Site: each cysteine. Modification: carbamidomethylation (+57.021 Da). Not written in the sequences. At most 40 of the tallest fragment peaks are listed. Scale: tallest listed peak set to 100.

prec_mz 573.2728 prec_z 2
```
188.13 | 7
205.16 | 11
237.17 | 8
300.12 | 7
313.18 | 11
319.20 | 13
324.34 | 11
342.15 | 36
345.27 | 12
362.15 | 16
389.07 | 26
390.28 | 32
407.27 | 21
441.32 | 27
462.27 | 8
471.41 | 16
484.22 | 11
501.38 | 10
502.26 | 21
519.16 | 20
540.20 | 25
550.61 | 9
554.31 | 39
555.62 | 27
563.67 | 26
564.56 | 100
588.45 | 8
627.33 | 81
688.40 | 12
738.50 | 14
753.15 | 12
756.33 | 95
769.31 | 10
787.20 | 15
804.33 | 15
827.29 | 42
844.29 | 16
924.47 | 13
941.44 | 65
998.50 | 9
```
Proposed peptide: FGNAESVVHW
How sure: secure
Modifications: none
Molecular formula: C53H72N14O15
Bonds covered: 8 of 9
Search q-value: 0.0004
Measured neutral mass: 1144.531 Da
Fragment ions: 205.16: y1 or b2, 319.20: b3, 342.15: y2, 362.15: a4, 390.28: b4, 441.32: y3, 471.41: y8++ or b9++, 502.26: b5-NH3, 519.16: b5, 540.20: y4, 564.56: precursor-H2O++, 627.33: y5, 756.33: y6, 804.33: b8, 827.29: y7, 924.47: b9-NH3 or y8-NH3, 941.44: y8, 998.50: y9

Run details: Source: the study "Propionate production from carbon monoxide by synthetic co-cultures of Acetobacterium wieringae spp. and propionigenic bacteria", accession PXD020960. Organisms in this study: Acetobacterium wieringae and Anaerotignum neopropionicum DSM 3847. Conditions of this sample: strain: Acetobacterium wieringae strain JM + Anaerotignum neopropionicum DSM 3847; material: cell pellet; treatment: carbon monoxide with 20 mM acetate; medium: basal medium with 1 mM formate, 0.1 g/L yeast extract, 20 mM acetate, CO/N2/CO2 (50:30:20) headspace; time: day 15; extract: SDS lysate, in-gel trypsin digest; fraction: gel slice 2. Protease: trypsin. Fragment spectra were generated by CID and measured on LTQ Orbitrap. Low-resolution MS/MS; allow 0.5 m/z on fragment masses.